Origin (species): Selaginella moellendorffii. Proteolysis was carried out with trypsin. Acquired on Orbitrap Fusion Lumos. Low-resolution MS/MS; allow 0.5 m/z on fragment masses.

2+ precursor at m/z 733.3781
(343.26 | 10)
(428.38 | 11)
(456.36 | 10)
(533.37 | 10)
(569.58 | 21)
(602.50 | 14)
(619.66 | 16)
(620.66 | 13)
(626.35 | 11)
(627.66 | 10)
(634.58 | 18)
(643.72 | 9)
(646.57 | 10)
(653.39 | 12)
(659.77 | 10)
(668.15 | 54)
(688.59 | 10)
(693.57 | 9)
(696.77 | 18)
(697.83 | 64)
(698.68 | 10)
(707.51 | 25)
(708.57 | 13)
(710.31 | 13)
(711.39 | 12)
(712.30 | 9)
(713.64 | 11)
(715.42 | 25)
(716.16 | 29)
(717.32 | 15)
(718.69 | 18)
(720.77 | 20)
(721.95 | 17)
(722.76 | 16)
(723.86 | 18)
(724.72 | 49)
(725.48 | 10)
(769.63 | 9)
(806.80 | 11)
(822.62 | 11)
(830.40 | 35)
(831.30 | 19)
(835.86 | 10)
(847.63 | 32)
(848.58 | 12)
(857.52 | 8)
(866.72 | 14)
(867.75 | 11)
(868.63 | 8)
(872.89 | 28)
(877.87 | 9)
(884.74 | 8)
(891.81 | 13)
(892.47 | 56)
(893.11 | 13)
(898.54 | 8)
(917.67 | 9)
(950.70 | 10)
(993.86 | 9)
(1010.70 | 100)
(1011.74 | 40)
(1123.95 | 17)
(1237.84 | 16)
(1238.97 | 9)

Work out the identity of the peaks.
533.37 [y5], 646.57 [y6], 847.63 [y8], 1010.70 [y9], 1237.84 [y11], 619.66 [y11(2+)], 668.15 [y12(2+)], 343.26 [b3], 456.36 [b4], 602.50 [b5-NH3], 428.38 [a4], 724.72 [precursor-H2O(2+)], 848.58 [y8 iso1], 1011.74 [y9 iso1], 1238.97 [y11 iso1]

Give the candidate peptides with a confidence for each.
- MPNIYNSLTVTGR (prob. 99%)